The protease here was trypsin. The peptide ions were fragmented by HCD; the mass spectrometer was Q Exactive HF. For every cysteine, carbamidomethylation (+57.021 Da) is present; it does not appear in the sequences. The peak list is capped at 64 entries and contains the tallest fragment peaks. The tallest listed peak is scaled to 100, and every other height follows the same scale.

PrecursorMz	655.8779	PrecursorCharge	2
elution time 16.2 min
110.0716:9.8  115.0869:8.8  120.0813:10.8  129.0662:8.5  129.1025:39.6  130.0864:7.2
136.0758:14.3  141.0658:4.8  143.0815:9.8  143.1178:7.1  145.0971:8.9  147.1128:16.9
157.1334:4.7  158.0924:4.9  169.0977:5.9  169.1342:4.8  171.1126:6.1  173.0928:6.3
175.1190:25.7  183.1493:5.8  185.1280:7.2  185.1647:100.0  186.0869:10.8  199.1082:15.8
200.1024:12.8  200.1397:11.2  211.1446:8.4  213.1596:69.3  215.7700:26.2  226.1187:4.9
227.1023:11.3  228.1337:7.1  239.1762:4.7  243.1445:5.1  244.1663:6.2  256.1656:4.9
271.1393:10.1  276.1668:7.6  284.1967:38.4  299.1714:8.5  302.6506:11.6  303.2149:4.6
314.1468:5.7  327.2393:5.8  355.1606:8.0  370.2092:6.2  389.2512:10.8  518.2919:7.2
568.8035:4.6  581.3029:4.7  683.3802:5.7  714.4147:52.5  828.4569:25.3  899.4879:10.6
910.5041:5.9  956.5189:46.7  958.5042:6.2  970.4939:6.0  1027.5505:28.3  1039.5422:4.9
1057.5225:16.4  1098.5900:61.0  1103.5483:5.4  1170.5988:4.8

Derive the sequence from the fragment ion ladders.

The precursor, m/z 655.8779 with charge state 2+, has neutral mass 1309.741 Da.

y series, read from the C-terminus, starting from water plus a proton (19.018):
y1 175.1190: +156.1012 = R
y2 276.1668: +101.0478 = T
y3 389.2512: +113.0844 = L/I
y4 518.2919: +129.0407 = possibly E
y6 714.4147: +196.1228 = perhaps P + V (order unknown)
y7 828.4569: +114.0422 = N
y8 899.4879: +71.0310 = A
y9 956.5189: +57.0310 = G
y10 1027.5505: +71.0316 = A
y11 1098.5900: +71.0395 = A
Remainder from the last y ion to MH+: 212.16 = perhaps L/I + V (order unknown)

Reading from the N-terminal end, the b series starts at a proton (1.007):
b2 213.1596: +212.1523 = perhaps L/I + V (order unknown)
b3 284.1967: +71.0371 = A

Sequence with mass gaps: [212.1523 Da]AAGAN[196.1228 Da][129.0407 Da]LTR. Read L as L or I.

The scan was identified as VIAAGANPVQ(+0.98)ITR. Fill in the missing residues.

212.1523 = VI (calculated 212.152)
196.1228 = PV (calculated 196.121)
129.0407 = Q(+0.98) (calculated 129.043)
Peptide mass: 1309.735 Da (calculated).

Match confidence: high, 98%
Matched peaks:
* 115.0869 = internal AA-CO
* 129.0662 = internal AG
* 143.0815 = internal AA
* 157.1334 = internal IA-CO
* 158.0924 = y1-NH3
* 175.1190 = y1
* 185.1280 = internal IA
* 185.1647 = a2
* 186.0869 = internal AN
* 200.1024 = internal AAG
* 213.1596 = b2
* 256.1656 = internal IAA
* 271.1393 = internal AAGA
* 276.1668 = y2
* 284.1967 = b3
* 314.1468 = internal AGAN
* 389.2512 = y3
* 518.2919 = y4
* 714.4147 = y6
* 828.4569 = y7
* 899.4879 = y8
* 956.5189 = y9
* 1027.5505 = y10
* 1098.5900 = y11